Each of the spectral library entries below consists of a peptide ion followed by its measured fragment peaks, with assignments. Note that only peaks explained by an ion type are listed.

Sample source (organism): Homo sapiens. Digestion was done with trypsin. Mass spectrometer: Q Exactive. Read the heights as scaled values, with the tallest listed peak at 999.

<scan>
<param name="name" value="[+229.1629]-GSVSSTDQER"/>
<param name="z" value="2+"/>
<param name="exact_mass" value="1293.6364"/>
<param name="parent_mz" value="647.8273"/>
<peaks>
  <pt mz="112.086" intensity="130" ion="immonium R-NH3"/>
  <pt mz="157.108" intensity="45" ion="y1-H2O"/>
  <pt mz="158.092" intensity="358" ion="y1-NH3"/>
  <pt mz="171.076" intensity="59" ion="internal ST-H2O"/>
  <pt mz="175.119" intensity="999" ion="y1"/>
  <pt mz="189.086" intensity="47" ion="internal ST"/>
  <pt mz="217.082" intensity="80" ion="internal TD"/>
  <pt mz="230.170" intensity="620" ion="cleaved tag"/>
  <pt mz="240.097" intensity="53" ion="internal QE-H2O"/>
  <pt mz="244.092" intensity="63" ion="internal DQ"/>
  <pt mz="258.109" intensity="89" ion="internal QE"/>
  <pt mz="259.197" intensity="39" ion="a1"/>
  <pt mz="287.134" intensity="46" ion="y2-NH3"/>
  <pt mz="287.191" intensity="181" ion="b1"/>
  <pt mz="304.161" intensity="83" ion="y2"/>
  <pt mz="346.229" intensity="122" ion="a2"/>
  <pt mz="355.126" intensity="47" ion="internal DQE-H2O"/>
  <pt mz="373.135" intensity="42" ion="internal DQE"/>
  <pt mz="374.223" intensity="335" ion="b2"/>
  <pt mz="414.209" intensity="177" ion="y3-H2O"/>
  <pt mz="415.193" intensity="98" ion="y3-NH3"/>
  <pt mz="432.220" intensity="952" ion="y3"/>
  <pt mz="445.297" intensity="192" ion="a3"/>
  <pt mz="455.282" intensity="40" ion="b3-H2O"/>
  <pt mz="473.292" intensity="325" ion="b3"/>
  <pt mz="532.330" intensity="110" ion="a4"/>
  <pt mz="542.313" intensity="55" ion="b4-H2O"/>
  <pt mz="547.251" intensity="41" ion="y4"/>
  <pt mz="560.323" intensity="315" ion="b4"/>
  <pt mz="629.347" intensity="149" ion="b5-H2O"/>
  <pt mz="638.817" intensity="44" ion="precursor-H2O++"/>
  <pt mz="720.408" intensity="78" ion="a6"/>
  <pt mz="730.394" intensity="69" ion="b6-H2O"/>
  <pt mz="748.402" intensity="64" ion="b6"/>
  <pt mz="804.345" intensity="55" ion="y7-H2O"/>
  <pt mz="822.360" intensity="66" ion="y7"/>
  <pt mz="863.429" intensity="535" ion="b7"/>
  <pt mz="921.433" intensity="54" ion="y8"/>
  <pt mz="991.494" intensity="72" ion="b8"/>
  <pt mz="1008.458" intensity="70" ion="y9"/>
</peaks>
</scan>
Assignment confidence: near certain, 99%